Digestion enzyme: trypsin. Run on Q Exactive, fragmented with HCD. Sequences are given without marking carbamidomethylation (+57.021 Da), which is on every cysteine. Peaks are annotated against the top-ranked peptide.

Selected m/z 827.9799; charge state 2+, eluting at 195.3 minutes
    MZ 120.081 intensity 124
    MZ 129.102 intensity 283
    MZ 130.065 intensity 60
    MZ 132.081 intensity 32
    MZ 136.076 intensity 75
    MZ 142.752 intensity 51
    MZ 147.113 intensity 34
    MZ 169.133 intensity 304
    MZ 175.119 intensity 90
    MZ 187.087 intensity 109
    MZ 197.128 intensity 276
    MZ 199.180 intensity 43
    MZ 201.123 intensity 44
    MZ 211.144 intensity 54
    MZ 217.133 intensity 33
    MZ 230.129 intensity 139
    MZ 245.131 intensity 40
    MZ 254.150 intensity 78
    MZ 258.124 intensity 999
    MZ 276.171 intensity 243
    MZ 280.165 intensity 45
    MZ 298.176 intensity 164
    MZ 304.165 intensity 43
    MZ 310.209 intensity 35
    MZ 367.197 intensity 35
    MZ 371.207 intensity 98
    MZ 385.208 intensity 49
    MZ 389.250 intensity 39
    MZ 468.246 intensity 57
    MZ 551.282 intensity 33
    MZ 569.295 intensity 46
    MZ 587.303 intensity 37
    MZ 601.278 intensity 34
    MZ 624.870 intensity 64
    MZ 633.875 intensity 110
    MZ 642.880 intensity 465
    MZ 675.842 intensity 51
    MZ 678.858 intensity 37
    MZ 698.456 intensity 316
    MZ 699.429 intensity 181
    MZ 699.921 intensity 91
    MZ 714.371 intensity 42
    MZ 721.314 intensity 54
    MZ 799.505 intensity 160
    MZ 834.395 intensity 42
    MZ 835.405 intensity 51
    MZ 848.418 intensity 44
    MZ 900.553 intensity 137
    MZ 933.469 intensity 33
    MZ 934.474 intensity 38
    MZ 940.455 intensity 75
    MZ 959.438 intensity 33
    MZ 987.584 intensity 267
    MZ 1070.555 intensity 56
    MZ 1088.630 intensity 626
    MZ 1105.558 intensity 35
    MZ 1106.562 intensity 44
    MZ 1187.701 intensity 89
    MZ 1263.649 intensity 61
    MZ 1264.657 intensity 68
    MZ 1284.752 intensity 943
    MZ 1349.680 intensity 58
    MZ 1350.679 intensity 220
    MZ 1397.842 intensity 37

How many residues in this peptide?
15 residues long.

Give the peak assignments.
169.133: internal PV-CO, 175.119: y(1), 197.128: internal PV, 201.123: internal VT, 211.144: internal LP, 230.129: a(2), 258.124: b(2), 280.165: internal PVT-H2O, 298.176: internal PVT, 371.207: b(3), 385.208: internal PVTS, 389.250: y(3), 587.303: internal PVTSTT, 633.875: y(12)-H2O++, 642.880: y(12)++, 698.456: y(6), 799.505: y(7), 900.553: y(8), 987.584: y(9), 1088.630: y(10), 1187.701: y(11), 1284.752: y(12), 1397.842: y(13)

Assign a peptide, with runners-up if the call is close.
1. AWLPVTSTTPVITLR - near certain, 99%

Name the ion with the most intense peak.
What appears at m/z 258.124 is b(2), namely the first 2 residues (AW), charge 1+.

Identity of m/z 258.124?
Peak at m/z 258.124, assigned b(2): the first 2 residues (AW), charge 1+.

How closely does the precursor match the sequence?
The calculated m/z is 827.9800, so the error is -0.1 ppm.